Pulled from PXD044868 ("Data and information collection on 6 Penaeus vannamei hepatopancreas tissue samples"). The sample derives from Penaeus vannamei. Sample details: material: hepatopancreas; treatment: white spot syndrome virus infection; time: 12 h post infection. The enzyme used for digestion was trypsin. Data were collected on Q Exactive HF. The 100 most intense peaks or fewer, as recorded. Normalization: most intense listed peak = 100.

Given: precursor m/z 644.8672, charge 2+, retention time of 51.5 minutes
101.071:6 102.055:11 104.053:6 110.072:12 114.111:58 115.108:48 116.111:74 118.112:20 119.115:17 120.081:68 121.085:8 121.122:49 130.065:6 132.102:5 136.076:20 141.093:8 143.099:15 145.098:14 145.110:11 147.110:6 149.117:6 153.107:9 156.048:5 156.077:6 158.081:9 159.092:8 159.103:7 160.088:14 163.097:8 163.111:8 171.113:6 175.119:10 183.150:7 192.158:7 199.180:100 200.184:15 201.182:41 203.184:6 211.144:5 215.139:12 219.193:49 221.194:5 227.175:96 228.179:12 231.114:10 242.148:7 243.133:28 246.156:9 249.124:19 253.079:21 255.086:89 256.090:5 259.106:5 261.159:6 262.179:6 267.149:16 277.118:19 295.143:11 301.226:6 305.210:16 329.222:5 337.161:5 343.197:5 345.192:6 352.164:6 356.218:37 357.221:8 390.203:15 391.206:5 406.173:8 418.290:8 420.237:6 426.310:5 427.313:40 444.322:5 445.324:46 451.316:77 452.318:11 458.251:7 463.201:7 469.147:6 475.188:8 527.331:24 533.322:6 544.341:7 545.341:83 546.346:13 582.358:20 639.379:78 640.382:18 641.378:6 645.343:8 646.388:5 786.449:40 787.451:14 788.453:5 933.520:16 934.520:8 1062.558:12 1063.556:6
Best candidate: ILEFFGMK[+304.2054]
Match confidence: 99%
PTMs: an iTRAQ 8-plex tag on K8 | Calculated mass: 1287.7204 Da | Cleavages seen: 6 of 7 | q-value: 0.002 | Observed mass: 1287.720 Da | Stretches of unproven order: none
Ions assigned: 102.055 (imm E), 104.053 (imm M), 114.111 (reporter ion), 115.108 (reporter ion), 116.111 (reporter ion), 118.112 (reporter ion), 119.115 (reporter ion), 121.122 (reporter ion), 199.180 (a2), 200.184 (a2+i), 227.175 (b2), 228.179 (b2+i), 305.210 (tag ion), 352.164 (internal FFG), 356.218 (b3), 357.221 (b3+i), 390.203 (internal LEF), 391.206 (internal LEF+i), 451.316 (y1), 452.318 (y1+i), 582.358 (y2), 639.379 (y3), 640.382 (y3+i), 786.449 (y4), 787.451 (y4+i), 788.453 (y4+2i), 933.520 (y5), 934.520 (y5+i), 1062.558 (y6), 1063.556 (y6+i)